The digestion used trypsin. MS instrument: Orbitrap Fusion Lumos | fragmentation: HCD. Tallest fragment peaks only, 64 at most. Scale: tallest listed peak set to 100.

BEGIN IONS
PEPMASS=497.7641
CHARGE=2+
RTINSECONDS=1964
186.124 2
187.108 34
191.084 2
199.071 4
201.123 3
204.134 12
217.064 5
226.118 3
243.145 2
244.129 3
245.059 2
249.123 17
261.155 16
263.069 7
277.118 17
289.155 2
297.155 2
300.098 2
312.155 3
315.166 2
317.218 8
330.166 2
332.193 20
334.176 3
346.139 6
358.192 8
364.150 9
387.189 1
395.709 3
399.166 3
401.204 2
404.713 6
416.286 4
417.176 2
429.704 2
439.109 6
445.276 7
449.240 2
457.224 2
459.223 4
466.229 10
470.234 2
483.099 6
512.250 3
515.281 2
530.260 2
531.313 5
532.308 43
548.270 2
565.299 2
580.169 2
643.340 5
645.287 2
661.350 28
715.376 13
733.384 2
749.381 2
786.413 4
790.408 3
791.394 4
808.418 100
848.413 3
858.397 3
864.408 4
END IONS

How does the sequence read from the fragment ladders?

The precursor ion (m/z 497.7641, charge 2+) has a neutral mass of 993.514 Da.

y series (read from the C-terminus; start 19.018, water plus a proton):
y2 261.155: +242.137 = possibly E + L/I, or K + N
y3 332.193: +71.038 = A
y4 445.276: +113.083 = L/I
y5 532.308: +87.032 = S
y6 661.350: +129.042 = E
y7 808.418: +147.068 = F
What is left from the last y ion to MH+: 186.10 = possibly S + V

Reading the b ions from the N-terminus, with a proton (1.007) as the start:
b2 187.108: +186.101 = possibly S + V
b3 334.176: +147.068 = F
b? 848.413: +514.237 = a gap, not read here
MH+ less water exceeds the last b ion by 128.10, corresponding to K

Across the two ladders, b 848.413 to the complement of y 261.155: 114.04 = N

Partial sequence: [gap 186.101]FESLANK. Each L may be isoleucine.

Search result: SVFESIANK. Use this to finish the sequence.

186.101 = SV (calculated 186.100)
Peptide mass: 993.513 Da (calculated).

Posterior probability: 99%
Annotation: b2+ = 187.11, internal-SI = 201.12, y2-H2O+ = 243.15, y2-NH3+ = 244.13, internal-FE-CO = 249.12, y2+ = 261.16, internal-FE = 277.12, internal-ESI-H2O = 312.16, y3-NH3+ = 315.17, internal-ESI = 330.17, y3+ = 332.19, b3+ = 334.18, internal-FES-H2O = 346.14, internal-FES = 364.15, y7-H2O++ = 395.71, internal-ESIA = 401.20, y7++ = 404.71, y4+ = 445.28, y5-NH3+ = 515.28, y5+ = 532.31, y6-H2O+ = 643.34, y6+ = 661.35, y7-H2O+ = 790.41, y7-NH3+ = 791.39, y7+ = 808.42, b8+ = 848.41